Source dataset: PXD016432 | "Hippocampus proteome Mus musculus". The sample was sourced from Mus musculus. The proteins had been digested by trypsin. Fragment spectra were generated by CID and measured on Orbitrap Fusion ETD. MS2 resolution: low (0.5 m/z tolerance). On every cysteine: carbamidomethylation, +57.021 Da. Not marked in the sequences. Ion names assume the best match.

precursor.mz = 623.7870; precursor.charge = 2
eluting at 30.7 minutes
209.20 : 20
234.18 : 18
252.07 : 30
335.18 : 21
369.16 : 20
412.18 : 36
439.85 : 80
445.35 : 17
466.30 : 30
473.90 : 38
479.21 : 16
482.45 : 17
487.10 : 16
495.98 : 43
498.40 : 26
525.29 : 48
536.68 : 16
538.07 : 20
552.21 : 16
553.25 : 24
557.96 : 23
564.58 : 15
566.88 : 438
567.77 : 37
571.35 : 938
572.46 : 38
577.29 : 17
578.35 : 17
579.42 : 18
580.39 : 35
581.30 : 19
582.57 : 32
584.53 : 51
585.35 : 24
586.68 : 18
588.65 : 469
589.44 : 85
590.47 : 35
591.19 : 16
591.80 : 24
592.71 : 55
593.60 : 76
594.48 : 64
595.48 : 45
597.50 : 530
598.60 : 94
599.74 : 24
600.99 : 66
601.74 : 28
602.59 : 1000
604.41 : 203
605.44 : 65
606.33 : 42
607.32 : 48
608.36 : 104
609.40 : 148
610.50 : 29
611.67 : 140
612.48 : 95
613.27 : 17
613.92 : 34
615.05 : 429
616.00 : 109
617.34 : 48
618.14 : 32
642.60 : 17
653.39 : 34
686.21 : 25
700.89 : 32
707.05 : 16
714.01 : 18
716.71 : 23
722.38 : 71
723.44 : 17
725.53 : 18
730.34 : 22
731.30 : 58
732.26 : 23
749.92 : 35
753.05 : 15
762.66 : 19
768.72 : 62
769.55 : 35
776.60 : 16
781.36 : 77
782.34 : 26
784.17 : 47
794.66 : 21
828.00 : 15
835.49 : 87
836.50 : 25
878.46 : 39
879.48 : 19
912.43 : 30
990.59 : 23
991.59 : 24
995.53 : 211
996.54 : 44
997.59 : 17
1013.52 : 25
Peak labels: b2 (252.07), y3 (335.18), b3 (412.18), y4 (466.30), b4 (525.29), y9++ (566.88), parent-H2O++ (615.05), b5 (653.39), y6 (722.38), y6 isotope (723.44), b6 (781.36), b6 isotope (782.34), y7 (835.49), y7 isotope (836.50), b7 (912.43), y8 (995.53), b8 (1013.52)
Best match: (+43.01)-AHCIQQMTSK
Match confidence: good
Elemental formula: C49H83N17O17S2
Calculated monoisotopic mass: 1245.5594 Da
Bonds covered: 8 of 9
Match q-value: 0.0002
Order taken from the database: S9-K10